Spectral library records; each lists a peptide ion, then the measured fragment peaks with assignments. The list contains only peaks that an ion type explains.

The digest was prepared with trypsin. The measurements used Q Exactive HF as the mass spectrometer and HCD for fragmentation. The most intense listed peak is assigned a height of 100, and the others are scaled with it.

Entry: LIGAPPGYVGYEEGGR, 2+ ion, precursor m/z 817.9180
136.0762 7 imm Y
141.1025 2 int AP-CO
155.0821 2 int PG
158.0929 2 y1-NH3
169.0977 2 int AP
171.1135 2 int IG
175.1196 7 y1
199.1811 19 a2
226.1193 2 int GAP
227.1761 9 b2
232.1412 2 y2
235.1445 3 int YV-CO
242.1506 6 int IGA
252.1353 2 int PPG
263.1396 2 int YV
284.1977 24 b3
289.1628 5 y3
318.1459 3 int PGY
327.2399 6 a4
339.2043 2 int IGAP
355.2351 3 b4
415.1985 2 int PPGY
417.2160 1 int PGYV
418.2053 3 y4
514.2674 3 int PPGYV
547.2505 1 y5
592.2741 16 y11++
640.8006 100 y12++
710.3086 1 y6
767.3336 11 y7
866.4028 8 y8
1029.4633 3 y9
1086.4873 7 y10
1183.5408 20 y11
1262.5793 2 y12-H2O
1263.5750 3 y12-NH3
1280.5948 37 y12
1408.6519 9 y14
ID confidence: very high